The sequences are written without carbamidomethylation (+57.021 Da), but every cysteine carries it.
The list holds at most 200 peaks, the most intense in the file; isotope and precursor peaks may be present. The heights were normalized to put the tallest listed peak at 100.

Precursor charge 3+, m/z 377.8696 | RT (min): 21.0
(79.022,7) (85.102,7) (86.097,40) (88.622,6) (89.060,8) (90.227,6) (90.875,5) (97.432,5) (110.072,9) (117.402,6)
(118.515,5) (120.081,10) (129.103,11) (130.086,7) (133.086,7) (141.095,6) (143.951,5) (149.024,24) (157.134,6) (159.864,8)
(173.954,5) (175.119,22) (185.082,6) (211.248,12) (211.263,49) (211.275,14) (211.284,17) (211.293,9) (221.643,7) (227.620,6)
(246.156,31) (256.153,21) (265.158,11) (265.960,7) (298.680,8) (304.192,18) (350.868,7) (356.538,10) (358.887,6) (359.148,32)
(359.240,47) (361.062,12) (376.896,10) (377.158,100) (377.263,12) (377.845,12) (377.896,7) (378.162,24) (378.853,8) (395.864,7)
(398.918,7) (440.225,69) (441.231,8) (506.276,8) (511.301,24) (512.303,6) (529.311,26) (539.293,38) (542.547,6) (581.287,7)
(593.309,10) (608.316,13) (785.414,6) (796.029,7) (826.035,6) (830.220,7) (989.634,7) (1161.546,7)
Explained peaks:
175.12 y1
246.16 y2
359.24 y3
506.28 y4
593.31 y5
440.23 b4
539.29 b5
529.31 y5-CH4SO
608.32 b6-H2O
511.30 a5
356.54 precursor-CH4SO+++
86.10 L/I immonium
441.23 b4 13C
512.30 a5 13C
Likeliest peptide: DRPAVSM[+15.9949]IAR
Probability correct: 99%
Theoretical neutral mass: 1130.5866 Da
Precursor mass error: +0.3 ppm
From protein: Cysteine synthase (cysK1, Q0KDG7)
Protein positions: 48-57
Observed mass: 1130.587 Da
Order not shown by the fragments: D1-A4

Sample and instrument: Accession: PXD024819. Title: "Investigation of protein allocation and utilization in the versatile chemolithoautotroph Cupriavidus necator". Source organism: Cupriavidus necator H16. Bead-beating lysis in urea/TEAB, DTT reduction, chloroacetamide alkylation, Lys-C and trypsin digestion, SPE cleanup; nanoLC C18 (50 cm) 90 min gradient on Q Exactive HF, data-dependent top-8 acquisition, label-free. Experimental condition: strain: H16 (DSM 428); genome: GCA_000009285.2; material: whole cells; setting: chemostat steady state; medium: minimal medium, ammonium limitation (fructose carbon source); dilution rate: 0.20 per hour. Proteolytic enzyme: trypsin. Fragment spectra were generated by HCD and measured on Q Exactive HF.